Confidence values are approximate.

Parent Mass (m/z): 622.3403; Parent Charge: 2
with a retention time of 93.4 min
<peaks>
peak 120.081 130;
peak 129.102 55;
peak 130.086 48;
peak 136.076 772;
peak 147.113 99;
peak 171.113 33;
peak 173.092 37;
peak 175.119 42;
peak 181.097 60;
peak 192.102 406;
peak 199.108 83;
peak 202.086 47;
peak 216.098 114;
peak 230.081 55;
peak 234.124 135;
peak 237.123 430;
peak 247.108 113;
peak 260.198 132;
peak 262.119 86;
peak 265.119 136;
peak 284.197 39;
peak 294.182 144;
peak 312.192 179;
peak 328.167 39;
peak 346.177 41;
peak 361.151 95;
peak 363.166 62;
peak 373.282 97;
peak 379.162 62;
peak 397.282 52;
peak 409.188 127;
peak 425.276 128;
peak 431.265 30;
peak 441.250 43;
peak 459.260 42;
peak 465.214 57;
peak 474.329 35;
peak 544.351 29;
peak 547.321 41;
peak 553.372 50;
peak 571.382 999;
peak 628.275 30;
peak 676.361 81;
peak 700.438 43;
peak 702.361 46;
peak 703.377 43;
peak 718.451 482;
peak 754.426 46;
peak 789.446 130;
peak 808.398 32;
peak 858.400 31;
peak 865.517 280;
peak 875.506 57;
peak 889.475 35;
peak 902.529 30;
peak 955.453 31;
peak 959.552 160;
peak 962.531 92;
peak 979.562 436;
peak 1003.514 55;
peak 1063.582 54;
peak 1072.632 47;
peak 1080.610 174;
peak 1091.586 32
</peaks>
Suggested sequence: YTNFFPTILK (99%)
Mods: none
Elemental formula: C62H90N12O15
Mass error: +1.0 ppm
Explained intensity: 78%
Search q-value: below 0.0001
Source protein: Cilia- and flagella-associated protein 61 N-terminal domain-containing protein (g.27482, A0A1B6FN19)
Measured neutral mass: 1242.666 Da
Interpreted peaks: 571.382 [y5]; 136.076 [immonium Y]; 718.451 [y6]; 979.562 [y8]; 237.123 [a2]; 865.517 [y7]; 312.192 [internal-PTI]; 1080.610 [y9]; 294.182 [internal-PTI-H2O]; 265.119 [b2]; 234.124 [internal-NF-CO]; 260.198 [y2]; 120.081 [immonium F]; 425.276 [internal-PTIL]; 409.188 [internal-NFF]; 216.098 [internal-TN]; 247.108 [b2-H2O]; 147.113 [y1]; 373.282 [y3]; 361.151 [b3-H2O]; 962.531 [y8-NH3]; 262.119 [internal-NF]; 199.108 [internal-PT]; 363.166 [internal-TNF]; 379.162 [b3]; 181.097 [internal-PT-H2O]; 129.102 [y1-H2O]; 1063.582 [y9-NH3]; 553.372 [y5-H2O]; 130.086 [y1-NH3]; 700.438 [y6-H2O]; 459.260 [internal-FPTI]; 346.177 [internal-FPT]; 328.167 [internal-FPT-H2O]; 474.329 [y4]; 171.113 [internal-PT-CO]
Likely interfering peptide: TALGLLETAISR, charge 2, m/z 622.86; its peaks: 173.092 [b2]; 175.119 [y1]; 547.321 [y5]; 676.361 [y6]; 789.446 [y7]; 902.529 [y8]; 959.552 [y9]; 1072.632 [y10]

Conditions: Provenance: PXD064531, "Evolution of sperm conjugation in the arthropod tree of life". Conditions of this sample: organism: Cuerna striata; material: spermatostyles (pooled from several males); extract: SDS-PAGE gel slice, in-gel tryptic digest; fraction: gel slice 2. enzyme=trypsin. Measurements were performed with Orbitrap Fusion Lumos as the instrument.